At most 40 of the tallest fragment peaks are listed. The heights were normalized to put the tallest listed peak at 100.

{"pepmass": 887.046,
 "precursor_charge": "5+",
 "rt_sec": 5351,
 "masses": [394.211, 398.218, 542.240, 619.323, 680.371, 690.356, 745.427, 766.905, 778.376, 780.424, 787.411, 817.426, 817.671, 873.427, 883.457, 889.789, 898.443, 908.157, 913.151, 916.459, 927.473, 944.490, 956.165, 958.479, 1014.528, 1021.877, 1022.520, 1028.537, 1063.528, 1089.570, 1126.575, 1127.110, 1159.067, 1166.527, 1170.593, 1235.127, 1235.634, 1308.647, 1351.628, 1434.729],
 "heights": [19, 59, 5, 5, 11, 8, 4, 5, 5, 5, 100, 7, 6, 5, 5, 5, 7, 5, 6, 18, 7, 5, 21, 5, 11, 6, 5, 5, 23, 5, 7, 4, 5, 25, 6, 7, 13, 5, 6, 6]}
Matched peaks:
619.323 → y5+
690.356 → y6+ +A
787.411 → y7+ +P
394.211 → y7++
916.459 → y8+ +E
1063.528 → y9+ +F
1166.527 → y10+ +C
1351.628 → y12+ +NA
898.443 → y24+++
398.218 → b3+ +IHF
1014.528 → b9+
913.151 → b25+++
956.165 → b26+++ +E
883.457 → p-H2O^5
542.240 → int. PANQM
Peptide: IHFPLATYAPVISAEKAYHEQLSVAEITNACFEPANQMVK (strong, 90%)
Modifications: none
Matched intensity: 68%
Backbone bonds with an ion: 12 of 39
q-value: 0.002
Residues the ladder does not order: I1-F3, P4-A9, P10-K16, A17-A25, I27-T28, N29-A30, N36-K40

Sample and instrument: The material is from Homo sapiens. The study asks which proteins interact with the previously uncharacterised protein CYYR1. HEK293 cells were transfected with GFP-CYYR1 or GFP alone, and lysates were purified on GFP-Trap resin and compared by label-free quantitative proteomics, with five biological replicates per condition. The sample: strain: HEK293; material: cell lysate; extract: GFP-Trap affinity pull-down. Digestion enzyme: trypsin. Instrument: Q Exactive HF-X; fragmentation: HCD.